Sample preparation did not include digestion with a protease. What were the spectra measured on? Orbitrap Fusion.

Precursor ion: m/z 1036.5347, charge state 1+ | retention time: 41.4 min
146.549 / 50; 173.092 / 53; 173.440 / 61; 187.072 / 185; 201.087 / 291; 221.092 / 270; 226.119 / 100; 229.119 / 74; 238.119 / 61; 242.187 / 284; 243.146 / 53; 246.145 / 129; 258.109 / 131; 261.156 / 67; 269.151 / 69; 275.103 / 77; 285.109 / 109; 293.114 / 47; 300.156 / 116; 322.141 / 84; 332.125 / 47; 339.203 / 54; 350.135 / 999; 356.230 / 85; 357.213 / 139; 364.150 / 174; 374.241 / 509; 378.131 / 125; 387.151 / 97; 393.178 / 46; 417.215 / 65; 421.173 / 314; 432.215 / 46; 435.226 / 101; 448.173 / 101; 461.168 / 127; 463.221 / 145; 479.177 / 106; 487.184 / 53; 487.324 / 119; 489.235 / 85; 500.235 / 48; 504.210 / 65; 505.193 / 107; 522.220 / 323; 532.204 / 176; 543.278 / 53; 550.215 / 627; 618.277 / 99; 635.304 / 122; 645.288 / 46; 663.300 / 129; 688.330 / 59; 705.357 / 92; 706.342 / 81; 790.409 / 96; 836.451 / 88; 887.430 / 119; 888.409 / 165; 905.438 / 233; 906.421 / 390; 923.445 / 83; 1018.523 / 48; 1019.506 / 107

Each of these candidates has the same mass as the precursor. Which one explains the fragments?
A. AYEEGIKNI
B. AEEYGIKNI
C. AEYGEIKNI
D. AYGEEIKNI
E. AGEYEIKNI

Answer: C, AEYGEIKNI. How many b and y ions match? 7 for A, 8 for B, 10 for C, 7 for D and 8 for E.

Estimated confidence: 99%
Fragment matches: 173.092 a2+ | 201.087 b2+ | 246.145 y2+ | 300.156 internal-GEI | 332.125 internal-EYG-H2O | 350.135 internal-EYG | 356.230 y3-H2O+ | 364.150 b3+ | 374.241 y3+ | 393.178 a4+ | 421.173 b4+ | 463.221 internal-YGEI | 479.177 internal-EYGE | 487.324 y4+ | 522.220 a5+ | 532.204 b5-H2O+ | 550.215 b5+ | 635.304 a6+ | 645.288 b6-H2O+ | 663.300 b6+ | 836.451 y7+ | 887.430 b8-H2O+ | 888.409 b8-NH3+ | 905.438 b8+ | 1018.523 prec-H2O+ | 1019.506 prec-NH3+